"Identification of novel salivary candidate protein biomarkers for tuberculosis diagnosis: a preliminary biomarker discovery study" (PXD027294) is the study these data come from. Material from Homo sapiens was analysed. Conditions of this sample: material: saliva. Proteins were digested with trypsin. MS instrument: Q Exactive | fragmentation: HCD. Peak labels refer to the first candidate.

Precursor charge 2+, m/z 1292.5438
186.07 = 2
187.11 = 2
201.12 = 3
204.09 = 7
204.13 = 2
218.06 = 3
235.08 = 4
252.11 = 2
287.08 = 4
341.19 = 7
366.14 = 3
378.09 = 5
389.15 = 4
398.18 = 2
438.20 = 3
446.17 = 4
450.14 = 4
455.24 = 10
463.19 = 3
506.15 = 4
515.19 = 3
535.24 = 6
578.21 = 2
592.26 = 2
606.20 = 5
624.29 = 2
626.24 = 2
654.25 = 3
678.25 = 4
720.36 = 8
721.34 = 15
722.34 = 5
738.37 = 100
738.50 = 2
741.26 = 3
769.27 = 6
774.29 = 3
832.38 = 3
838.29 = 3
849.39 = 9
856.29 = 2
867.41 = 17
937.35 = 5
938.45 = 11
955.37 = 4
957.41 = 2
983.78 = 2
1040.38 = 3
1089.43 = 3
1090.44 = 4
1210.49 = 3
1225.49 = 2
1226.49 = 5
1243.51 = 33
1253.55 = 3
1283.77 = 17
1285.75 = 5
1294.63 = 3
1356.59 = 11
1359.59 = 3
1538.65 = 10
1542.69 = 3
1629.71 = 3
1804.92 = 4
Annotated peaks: 187.11 -> y2-NH3, 201.12 -> a2, 204.13 -> y2, 218.06 -> internal C[Carbamidomethyl]G, 252.11 -> internal NH, 341.19 -> y3, 378.09 -> internal C[Carbamidomethyl]GC[Carbamidomethyl], 389.15 -> b3, 398.18 -> internal PWN, 438.20 -> y4-NH3, 446.17 -> b4, 455.24 -> y4, 506.15 -> internal PGC[Trioxidation]AE, 535.24 -> internal PWNH, 578.21 -> a5, 592.26 -> internal PWNHG, 606.20 -> b5, 624.29 -> y5-NH3, 721.34 -> y6-NH3, 738.37 -> y6, 741.26 -> a6, 769.27 -> b6, 838.29 -> b7-H2O, 849.39 -> y7-H2O, 856.29 -> b7, 867.41 -> y7, 937.35 -> b8-H2O, 938.45 -> y8, 955.37 -> b8, 1089.43 -> y9, 1090.44 -> y9 isotope, 1210.49 -> b11-H2O, 1225.49 -> y11-H2O, 1226.49 -> y11-NH3, 1243.51 -> y11, 1356.59 -> y12, 1542.69 -> y14, 1629.71 -> y15
Best match: DLC[Carbamidomethyl]GC[Carbamidomethyl]YSVSSVLPGC[Trioxidation]AEPWNHGK (prob. 0.90)
Modified residues: carbamidomethylation on C3, carbamidomethylation on C5 and trioxidation on C15
Molecular formula: C108H162N30O38S3
Calculated mass: 2583.0828 Da
Precursor mass error: -3.8 ppm
Explained intensity: 74%
Bond coverage: 16 of 22
Protein: Immunoglobulin heavy constant alpha 1 (IGHA1, P01876)
Species: Homo sapiens
Residues whose order the peaks leave open: D1-C3, S10-V11, P13-G14, P18-W19, G22-K23